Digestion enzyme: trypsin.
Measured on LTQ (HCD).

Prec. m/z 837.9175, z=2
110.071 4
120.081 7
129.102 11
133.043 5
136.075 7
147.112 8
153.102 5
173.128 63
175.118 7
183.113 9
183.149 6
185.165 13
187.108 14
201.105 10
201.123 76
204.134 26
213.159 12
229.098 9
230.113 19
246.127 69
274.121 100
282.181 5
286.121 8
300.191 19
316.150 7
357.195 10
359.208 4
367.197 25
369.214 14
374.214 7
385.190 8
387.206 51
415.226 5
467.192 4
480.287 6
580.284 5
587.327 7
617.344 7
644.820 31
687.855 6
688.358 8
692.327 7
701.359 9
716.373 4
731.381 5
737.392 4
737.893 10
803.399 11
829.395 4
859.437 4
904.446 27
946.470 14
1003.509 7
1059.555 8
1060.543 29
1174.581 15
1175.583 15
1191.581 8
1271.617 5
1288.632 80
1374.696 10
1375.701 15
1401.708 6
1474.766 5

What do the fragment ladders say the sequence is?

The precursor's neutral mass is 1673.820 Da, given m/z 837.9175 and charge 2+.

From a start of water plus a proton (19.018), the y ions read from the C-terminal end:
y1 175.118: +156.100 = R
y3 374.214: +199.096 = possibly A + Q (order not shown)
y5 587.327: +213.113 = possibly G + R, or N + V (order not shown)
y6 716.373: +129.046 = E
y7 803.399: +87.026 = S
y8 904.446: +101.047 = T
y9 1003.509: +99.063 = V
y10 1060.543: +57.034 = G
y11 1191.581: +131.038 = M
y12 1288.632: +97.051 = P
y13 1401.708: +113.076 = L/I
Delta (MH+ - last y): 273.12 = possibly C(+57.02) + L/I, or S + W (order not shown)

b series, read from the N-terminus, beginning at a proton (1.007):
b2 274.121: +273.114 = possibly C(+57.02) + L/I, or S + W (order not shown)
b3 387.206: +113.085 = L/I

The steps fix [273.114 Da]LPMGVTSE[213.113 Da][199.096 Da]R, where a mass stands for residues that they leave open. Leu and Ile weigh the same, so both are written L.

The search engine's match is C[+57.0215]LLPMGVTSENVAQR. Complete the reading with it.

C[+57.0215]L accounts for the 273.114 gap (calc. 273.115).
NV accounts for the 213.113 gap (calc. 213.111).
AQ accounts for the 199.096 gap (calc. 199.096).
The whole peptide comes to 1673.823 Da, against 1673.820 measured.

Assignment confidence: confident, 99%
Assignments:
| m/z | ion |
|---|---|
| 133.043 | a1 |
| 173.128 | int(VT-CO) |
| 175.118 | y1 |
| 183.113 | int(VT-H2O) |
| 201.105 | int(PM-CO) |
| 201.123 | int(VT) |
| 229.098 | int(PM) |
| 246.127 | a2 |
| 274.121 | b2 |
| 286.121 | int(PMG) |
| 359.208 | a3 |
| 374.214 | y3 |
| 385.190 | int(PMGV) |
| 387.206 | b3 |
| 587.327 | y5 |
| 644.820 | y12^2 |
| 701.359 | y13^2 |
| 716.373 | y6 |
| 803.399 | y7 |
| 829.395 | p-NH3^2 |
| 904.446 | y8 |
| 1003.509 | y9 |
| 1060.543 | y10 |
| 1191.581 | y11 |
| 1271.617 | y12-NH3 |
| 1288.632 | y12 |
| 1401.708 | y13 |